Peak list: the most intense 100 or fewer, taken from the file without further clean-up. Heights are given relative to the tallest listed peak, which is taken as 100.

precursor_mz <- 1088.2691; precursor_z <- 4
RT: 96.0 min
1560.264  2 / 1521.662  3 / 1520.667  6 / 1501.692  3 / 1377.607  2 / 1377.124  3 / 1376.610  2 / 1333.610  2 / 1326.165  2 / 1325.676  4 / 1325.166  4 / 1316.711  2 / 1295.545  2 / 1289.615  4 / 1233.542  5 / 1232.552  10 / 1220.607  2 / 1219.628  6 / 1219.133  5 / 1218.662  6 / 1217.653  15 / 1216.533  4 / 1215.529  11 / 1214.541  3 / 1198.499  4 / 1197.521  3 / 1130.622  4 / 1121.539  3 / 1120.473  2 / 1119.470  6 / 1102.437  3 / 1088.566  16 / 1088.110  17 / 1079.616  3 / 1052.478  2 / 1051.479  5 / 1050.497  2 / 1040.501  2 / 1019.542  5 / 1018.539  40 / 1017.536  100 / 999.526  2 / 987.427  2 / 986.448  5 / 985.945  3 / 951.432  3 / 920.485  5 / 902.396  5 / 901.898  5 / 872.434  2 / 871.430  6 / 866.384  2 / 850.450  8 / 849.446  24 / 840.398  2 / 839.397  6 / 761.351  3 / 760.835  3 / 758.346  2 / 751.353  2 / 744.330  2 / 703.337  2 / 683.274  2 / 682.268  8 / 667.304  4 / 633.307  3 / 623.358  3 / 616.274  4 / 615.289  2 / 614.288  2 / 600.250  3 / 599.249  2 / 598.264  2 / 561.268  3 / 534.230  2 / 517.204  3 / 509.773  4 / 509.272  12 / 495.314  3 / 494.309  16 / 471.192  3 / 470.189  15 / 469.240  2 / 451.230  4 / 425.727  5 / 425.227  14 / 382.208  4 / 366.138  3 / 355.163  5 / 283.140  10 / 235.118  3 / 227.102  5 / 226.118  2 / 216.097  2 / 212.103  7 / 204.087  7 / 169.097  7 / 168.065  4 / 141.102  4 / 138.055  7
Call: TNNGFVQNEDIPEQDPDPGSRDTPQPNAVSIPAPEEPHLK [strong, 90%]
PTMs: none
Chemical formula: C186H285N53O68
Calculated monoisotopic mass: 4349.0473 Da
Bonds covered: 15 of 39
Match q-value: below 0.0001
From protein: Amino acid transporter heavy chain SLC3A1 (Slc3a1, Q91WV7)
Protein positions: 20-59
Organism: Mus musculus
Neutral mass: 4349.047 Da
Order not fixed by the main ion series: T1-N2, N3-F5, V6-Q7, N8-D10, P12-D15, P16-D17, P18-Q25, P26-A28, P34-E36, P37-K40
Fragment matches: int PA-CO = 141.102, int PA = 169.097, int PN = 212.103, b2 = 216.097, int PQ = 226.118, int PE = 227.102, int PH = 235.118, int PNA = 283.140, int PEQ = 355.163, int PNAV = 382.208, y7^2+ = 425.227, y7^2+ isotope = 425.727, int PNAVS = 469.240, int PEQD = 470.189, int PEQD isotope = 471.192, y4 = 494.309, y4 isotope = 495.314, y9^2+ = 509.272, y9^2+ isotope = 509.773, b5-NH3 = 517.204, b5 = 534.230, int PGSRDT = 614.288, b6-H2O = 615.289, b6-NH3 = 616.274, int PEQDPD = 682.268, int PEQDPD isotope = 683.274, int PEEPHL = 703.337, b7-NH3 = 744.330, b7 = 761.351, y7 = 849.446, y7 isotope = 850.450, y8 = 920.485, y9-H2O = 999.526, y9 = 1017.536, y9 isotope = 1018.539, y9 2nd isotope = 1019.542, b10-NH3 = 1102.437, b10 = 1119.470, b10 isotope = 1120.473, y10 = 1130.622, b11-H2O = 1214.541, b11-NH3 = 1215.529, b11-NH3 isotope = 1216.533, y11 = 1217.653, y11 isotope = 1218.662, y23^2+ = 1219.133, y23^2+ isotope = 1219.628, b11 = 1232.552, y12 = 1316.711, y25^2+ = 1325.166, y25^2+ isotope = 1325.676, b25^2+ = 1376.610

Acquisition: Organism of origin: Mus musculus. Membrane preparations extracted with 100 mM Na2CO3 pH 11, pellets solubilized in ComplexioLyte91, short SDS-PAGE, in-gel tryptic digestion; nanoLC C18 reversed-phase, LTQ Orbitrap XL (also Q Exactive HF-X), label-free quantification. Sample details: genotype: wild type; material: kidney; extract: integral membrane fraction (carbonate-extracted); time: adult. The peptides come from proteins digested with trypsin.